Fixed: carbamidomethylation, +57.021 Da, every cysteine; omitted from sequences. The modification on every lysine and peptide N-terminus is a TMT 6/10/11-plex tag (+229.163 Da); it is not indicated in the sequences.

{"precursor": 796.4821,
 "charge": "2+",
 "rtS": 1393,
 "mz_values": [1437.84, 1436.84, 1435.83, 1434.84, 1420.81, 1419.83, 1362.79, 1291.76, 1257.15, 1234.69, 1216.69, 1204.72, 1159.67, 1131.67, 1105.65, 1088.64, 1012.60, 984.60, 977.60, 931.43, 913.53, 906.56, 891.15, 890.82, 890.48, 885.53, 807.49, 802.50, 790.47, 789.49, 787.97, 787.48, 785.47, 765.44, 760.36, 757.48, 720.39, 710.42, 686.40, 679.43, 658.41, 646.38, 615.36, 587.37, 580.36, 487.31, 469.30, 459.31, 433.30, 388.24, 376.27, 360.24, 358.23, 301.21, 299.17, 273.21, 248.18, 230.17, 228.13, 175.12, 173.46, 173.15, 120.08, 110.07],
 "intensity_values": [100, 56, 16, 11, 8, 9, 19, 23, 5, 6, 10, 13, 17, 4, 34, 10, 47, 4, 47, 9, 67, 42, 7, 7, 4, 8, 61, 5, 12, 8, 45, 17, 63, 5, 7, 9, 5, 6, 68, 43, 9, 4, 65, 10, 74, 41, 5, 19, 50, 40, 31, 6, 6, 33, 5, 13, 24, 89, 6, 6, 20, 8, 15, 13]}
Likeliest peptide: ASVQAVQVFGK
Reliability: near certain
Modifications: only the fixed ones; Monoisotopic mass: 1590.9499 Da; Mass error: -0.2 ppm; Intensity explained: 76%; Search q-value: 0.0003; Organism: Chaetomium thermophilum; Precursor neutral mass: 1590.950 Da; Residues whose order the peaks leave open: none
Annotated peaks: 120.08 is imm. F; 228.13 is internal VQ; 230.17 is intact tag; 273.21 is a1; 299.17 is internal VQA; 301.21 is b1; 360.24 is a2; 376.27 is y1; 388.24 is b2; 433.30 is y2; 459.31 is a3; 469.30 is b3-H2O; 487.31 is b3; 580.36 is y3; 587.37 is a4; 615.36 is b4; 646.38 is y10^2+; 658.41 is a5; 679.43 is y4; 686.40 is b5; 757.48 is a6; 785.47 is b6; 787.48 is precursor-H2O^2+; 787.97 is precursor-NH3^2+; 790.47 is y5-NH3; 807.49 is y5; 885.53 is a7; 906.56 is y6; 913.53 is b7; 977.60 is y7; 984.60 is a8; 1012.60 is b8; 1088.64 is y8-NH3; 1105.65 is y8; 1131.67 is a9; 1159.67 is b9; 1204.72 is y9; 1216.69 is b10; 1291.76 is y10

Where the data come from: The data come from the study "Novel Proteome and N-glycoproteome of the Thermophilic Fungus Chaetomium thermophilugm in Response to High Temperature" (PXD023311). Species: Thermochaetoides thermophila. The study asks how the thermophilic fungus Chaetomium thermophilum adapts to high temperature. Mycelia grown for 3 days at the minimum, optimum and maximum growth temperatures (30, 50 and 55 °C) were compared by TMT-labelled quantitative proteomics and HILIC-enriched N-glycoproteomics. Experimental condition: strain: CGMCC 3.17990; material: mycelium; medium: CCM medium; time: 3 days growth; temperature: 30, 50 and 55 °C mixed in one TMT set; fraction: 6. The digest was prepared with trypsin. The spectra come from Q Exactive Plus, and fragmentation was by HCD.